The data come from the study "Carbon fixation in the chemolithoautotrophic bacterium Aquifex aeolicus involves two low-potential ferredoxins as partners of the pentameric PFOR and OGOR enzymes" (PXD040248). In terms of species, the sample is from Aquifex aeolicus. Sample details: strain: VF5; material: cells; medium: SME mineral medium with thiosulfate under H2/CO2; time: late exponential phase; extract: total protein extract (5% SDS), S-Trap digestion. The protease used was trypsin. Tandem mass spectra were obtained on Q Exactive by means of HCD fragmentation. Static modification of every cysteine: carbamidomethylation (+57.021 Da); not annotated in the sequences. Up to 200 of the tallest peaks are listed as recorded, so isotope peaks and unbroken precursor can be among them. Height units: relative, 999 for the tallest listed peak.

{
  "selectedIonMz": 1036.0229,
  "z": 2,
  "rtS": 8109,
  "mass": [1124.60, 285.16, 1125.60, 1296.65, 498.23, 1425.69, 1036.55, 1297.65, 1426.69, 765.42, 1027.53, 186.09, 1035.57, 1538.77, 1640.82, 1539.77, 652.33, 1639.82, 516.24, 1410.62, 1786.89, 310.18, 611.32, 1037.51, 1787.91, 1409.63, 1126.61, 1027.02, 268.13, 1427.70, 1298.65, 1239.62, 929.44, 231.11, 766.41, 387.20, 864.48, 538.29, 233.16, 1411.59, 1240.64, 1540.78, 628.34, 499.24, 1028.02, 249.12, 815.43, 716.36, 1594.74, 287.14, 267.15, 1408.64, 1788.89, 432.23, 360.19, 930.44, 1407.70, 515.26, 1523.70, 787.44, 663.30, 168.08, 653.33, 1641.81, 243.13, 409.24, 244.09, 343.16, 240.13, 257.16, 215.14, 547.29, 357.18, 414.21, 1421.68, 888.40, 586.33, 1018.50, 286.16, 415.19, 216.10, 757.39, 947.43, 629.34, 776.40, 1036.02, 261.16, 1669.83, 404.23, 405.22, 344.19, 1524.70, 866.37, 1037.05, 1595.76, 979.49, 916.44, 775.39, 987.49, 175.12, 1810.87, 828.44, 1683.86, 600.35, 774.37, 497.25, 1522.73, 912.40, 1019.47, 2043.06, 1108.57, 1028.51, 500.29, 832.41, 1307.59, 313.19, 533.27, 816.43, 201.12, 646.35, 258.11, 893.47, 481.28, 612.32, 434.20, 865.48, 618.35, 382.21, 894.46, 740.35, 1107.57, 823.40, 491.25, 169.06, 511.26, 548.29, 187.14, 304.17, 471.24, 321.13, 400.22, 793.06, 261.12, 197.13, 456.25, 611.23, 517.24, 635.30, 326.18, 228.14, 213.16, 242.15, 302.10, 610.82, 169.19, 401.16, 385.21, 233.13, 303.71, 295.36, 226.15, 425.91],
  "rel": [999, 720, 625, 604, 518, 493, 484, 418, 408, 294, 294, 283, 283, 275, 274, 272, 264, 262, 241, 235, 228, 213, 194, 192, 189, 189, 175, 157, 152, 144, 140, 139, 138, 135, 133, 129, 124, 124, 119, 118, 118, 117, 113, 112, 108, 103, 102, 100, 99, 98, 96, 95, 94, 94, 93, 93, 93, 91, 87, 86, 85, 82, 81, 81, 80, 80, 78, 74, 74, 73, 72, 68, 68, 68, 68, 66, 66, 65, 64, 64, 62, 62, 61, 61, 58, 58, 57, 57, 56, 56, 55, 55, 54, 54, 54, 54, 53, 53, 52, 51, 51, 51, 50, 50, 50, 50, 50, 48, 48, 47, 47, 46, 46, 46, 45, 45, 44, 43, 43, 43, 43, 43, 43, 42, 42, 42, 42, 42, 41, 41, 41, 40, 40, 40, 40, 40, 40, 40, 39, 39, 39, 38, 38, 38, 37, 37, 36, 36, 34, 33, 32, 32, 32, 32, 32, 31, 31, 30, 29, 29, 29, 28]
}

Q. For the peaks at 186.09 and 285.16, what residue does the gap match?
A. The residue matching the gap of 99.07 is valine (V), residue mass 99.07.

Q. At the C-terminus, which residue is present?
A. Lysine, symbol K.

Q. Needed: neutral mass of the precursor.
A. From (m/z − 1.00728) × 2 we get 2070.031 Da.

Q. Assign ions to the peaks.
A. 310.18 [y(2)] | 409.24 [y(3)] | 538.29 [y(4)] | 652.33 [y(5)] | 765.42 [y(6)] | 864.48 [y(7)] | 1124.60 [y(9)] | 1239.62 [y(10)] | 1296.65 [y(11)] | 1425.69 [y(12)] | 1538.77 [y(13)] | 1639.82 [y(14)] | 1786.89 [y(15)] | 186.09 [b(2)] | 285.16 [b(3)] | 432.23 [b(4)] | 533.27 [b(5)] | 646.35 [b(6)] | 775.39 [b(7)] | 832.41 [b(8)] | 947.43 [b(9)] | 635.30 [y(5)-NH3] | 1107.57 [y(9)-NH3] | 611.32 [y(10)-H2O 2+] | 1408.64 [y(12)-NH3] | 168.08 [b(2)-H2O] | 169.06 [b(2)-NH3] | 267.15 [b(3)-H2O] | 268.13 [b(3)-NH3] | 414.21 [b(4)-H2O] | 415.19 [b(4)-NH3] | 515.26 [b(5)-H2O] | 516.24 [b(5)-NH3] | 628.34 [b(6)-H2O] | 629.34 [b(6)-NH3] | 757.39 [b(7)-H2O] | 929.44 [b(9)-H2O] | 257.16 [a(3)] | 404.23 [a(4)] | 1027.02 [prec-H2O 2+] | 1036.02 [prec 2+] | 187.14 [internal TL-CO] | 197.13 [internal TL-H2O] | 213.16 [internal VL] | 215.14 [internal TL] | 216.10 [internal NE-CO] | 228.14 [internal LN] | 231.11 [internal FT-H2O] | 233.13 [internal PY-CO] | 243.13 [internal LE] | 244.09 [internal NE] | 249.12 [internal FT] | 261.12 [internal PY] | 302.10 [internal EGD] | 304.17 [internal GVF] | 343.16 [internal NEV] | 357.18 [internal LNE] | 360.19 [internal PYV] | 405.22 [internal GVFT] | 491.25 [internal FTLE] | 716.36 [internal PYVLNE] | 286.16 [b(3) M+1] | 517.24 [b(5)-NH3 M+1] | 653.33 [y(5) M+1] | 865.48 [y(7) M+1] | 930.44 [b(9)-H2O M+1] | 1027.53 [prec-H2O 2+ M+1] | 1028.02 [prec-H2O 2+ M+2] | 1108.57 [y(9)-NH3 M+1] | 1125.60 [y(9) M+1] | 1126.61 [y(9) M+2] | 1297.65 [y(11) M+1] | 1298.65 [y(11) M+2] | 1426.69 [y(12) M+1] | 1427.70 [y(12) M+2] | 1539.77 [y(13) M+1] | 1540.78 [y(13) M+2] | 1640.82 [y(14) M+1] | 1641.81 [y(14) M+2]

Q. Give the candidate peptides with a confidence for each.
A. QGVFTLEGDPYVLNEVYK
Est. probability: 0.99